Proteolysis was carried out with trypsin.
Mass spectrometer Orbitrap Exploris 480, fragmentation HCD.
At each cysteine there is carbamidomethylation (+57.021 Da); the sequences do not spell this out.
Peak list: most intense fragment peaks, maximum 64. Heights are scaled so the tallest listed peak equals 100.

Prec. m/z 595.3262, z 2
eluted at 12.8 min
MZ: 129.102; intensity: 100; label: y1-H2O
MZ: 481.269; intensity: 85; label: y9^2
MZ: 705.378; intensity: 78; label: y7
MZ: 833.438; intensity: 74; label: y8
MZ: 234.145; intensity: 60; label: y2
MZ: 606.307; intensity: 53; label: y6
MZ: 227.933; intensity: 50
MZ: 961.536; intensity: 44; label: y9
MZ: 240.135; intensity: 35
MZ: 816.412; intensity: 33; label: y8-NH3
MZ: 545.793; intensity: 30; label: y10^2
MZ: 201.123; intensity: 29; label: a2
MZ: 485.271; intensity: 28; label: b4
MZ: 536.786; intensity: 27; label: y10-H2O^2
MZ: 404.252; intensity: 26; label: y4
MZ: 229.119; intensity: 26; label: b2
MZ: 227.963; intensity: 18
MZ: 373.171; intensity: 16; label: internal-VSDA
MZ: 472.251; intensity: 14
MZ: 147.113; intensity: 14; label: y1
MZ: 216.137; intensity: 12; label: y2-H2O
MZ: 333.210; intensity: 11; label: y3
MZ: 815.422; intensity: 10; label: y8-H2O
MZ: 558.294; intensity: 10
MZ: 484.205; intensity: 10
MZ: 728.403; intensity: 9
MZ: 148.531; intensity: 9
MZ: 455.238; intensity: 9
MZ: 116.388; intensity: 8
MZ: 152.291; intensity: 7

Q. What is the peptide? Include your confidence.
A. VEKQVSDAVSK
Estimated confidence: high, 99%

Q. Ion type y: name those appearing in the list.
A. y1, y2, y3, y4, y6, y7, y8, y9 and y10.

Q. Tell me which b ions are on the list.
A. b2 and b4.